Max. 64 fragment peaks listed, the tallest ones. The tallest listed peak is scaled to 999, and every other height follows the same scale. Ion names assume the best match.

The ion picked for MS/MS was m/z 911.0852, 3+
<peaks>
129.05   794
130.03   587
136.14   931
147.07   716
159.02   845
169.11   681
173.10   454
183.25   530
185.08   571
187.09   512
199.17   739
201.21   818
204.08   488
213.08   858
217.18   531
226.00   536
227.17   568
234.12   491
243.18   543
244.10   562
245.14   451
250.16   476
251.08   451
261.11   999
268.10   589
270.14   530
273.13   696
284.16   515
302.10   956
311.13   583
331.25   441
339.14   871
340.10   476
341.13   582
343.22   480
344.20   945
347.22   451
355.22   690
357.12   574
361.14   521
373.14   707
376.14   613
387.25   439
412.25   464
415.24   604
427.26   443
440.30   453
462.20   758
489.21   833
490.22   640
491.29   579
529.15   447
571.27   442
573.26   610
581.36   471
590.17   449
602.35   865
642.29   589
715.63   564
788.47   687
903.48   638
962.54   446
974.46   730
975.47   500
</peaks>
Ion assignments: nothing assigned
First choice: no reliable match

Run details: Sample from Mus musculus. Acquisition was done on Orbitrap Fusion Lumos. MS2 resolution: low (0.5 m/z tolerance).